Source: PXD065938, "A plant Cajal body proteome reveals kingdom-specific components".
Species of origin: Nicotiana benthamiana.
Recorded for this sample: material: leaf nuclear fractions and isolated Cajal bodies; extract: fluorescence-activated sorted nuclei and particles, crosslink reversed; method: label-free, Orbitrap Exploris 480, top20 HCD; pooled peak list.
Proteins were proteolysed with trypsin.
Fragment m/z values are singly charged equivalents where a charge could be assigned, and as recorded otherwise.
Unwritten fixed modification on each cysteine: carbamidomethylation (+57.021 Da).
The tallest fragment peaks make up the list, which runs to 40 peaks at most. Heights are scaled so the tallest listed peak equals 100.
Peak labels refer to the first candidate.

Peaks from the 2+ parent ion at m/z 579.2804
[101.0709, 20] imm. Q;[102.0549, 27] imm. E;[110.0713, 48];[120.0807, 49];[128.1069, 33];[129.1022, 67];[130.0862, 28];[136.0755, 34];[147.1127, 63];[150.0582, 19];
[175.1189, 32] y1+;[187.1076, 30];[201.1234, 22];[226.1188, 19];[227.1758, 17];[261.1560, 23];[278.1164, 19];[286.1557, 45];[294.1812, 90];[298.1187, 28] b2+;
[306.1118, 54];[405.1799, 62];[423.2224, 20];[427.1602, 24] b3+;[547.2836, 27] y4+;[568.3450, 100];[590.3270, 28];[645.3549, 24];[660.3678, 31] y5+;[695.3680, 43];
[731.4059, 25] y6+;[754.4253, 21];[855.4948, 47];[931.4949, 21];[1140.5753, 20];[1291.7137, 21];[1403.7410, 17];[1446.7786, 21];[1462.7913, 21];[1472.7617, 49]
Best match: [Gln->pyro-Glu]-QWEALDEKR
Estimated probability: 90%
Molecular formula: C51H76N14O17
Theoretical neutral mass: 1156.5513 Da
Cleavages seen: 5 of 8
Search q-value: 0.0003
Observed mass: 1156.546 Da
Order taken from the database: Q1-W2, D6-K8